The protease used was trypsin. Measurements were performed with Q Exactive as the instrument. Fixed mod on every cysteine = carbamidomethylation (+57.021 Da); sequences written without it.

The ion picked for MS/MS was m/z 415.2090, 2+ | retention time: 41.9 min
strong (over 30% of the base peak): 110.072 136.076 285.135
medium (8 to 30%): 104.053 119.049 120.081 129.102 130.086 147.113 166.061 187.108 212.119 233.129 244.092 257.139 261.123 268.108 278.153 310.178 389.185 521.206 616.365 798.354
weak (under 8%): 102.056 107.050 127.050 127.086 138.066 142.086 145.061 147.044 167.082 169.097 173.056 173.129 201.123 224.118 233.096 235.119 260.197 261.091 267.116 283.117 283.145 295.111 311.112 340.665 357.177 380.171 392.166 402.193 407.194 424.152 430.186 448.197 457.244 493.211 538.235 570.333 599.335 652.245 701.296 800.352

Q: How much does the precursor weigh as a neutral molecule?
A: First m/z − 1.00728, then × 2: 828.403 Da.

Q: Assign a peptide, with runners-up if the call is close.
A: DGSLFYK (prob. 0.99)

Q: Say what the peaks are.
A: 120.081: imm(F); 129.102: y1-H2O; 130.086: y1-NH3; 136.076: imm(Y); 145.061: a2; 147.113: y1; 173.056: b2; 310.178: y2; 457.244: y3; 570.333: y4
Likely also present: YFHPYMEMK/3 at m/z 415.85, with 278.153: y2; 407.194: y3; 448.197: b3; 538.235: y4; 701.296: y5; 798.354: y6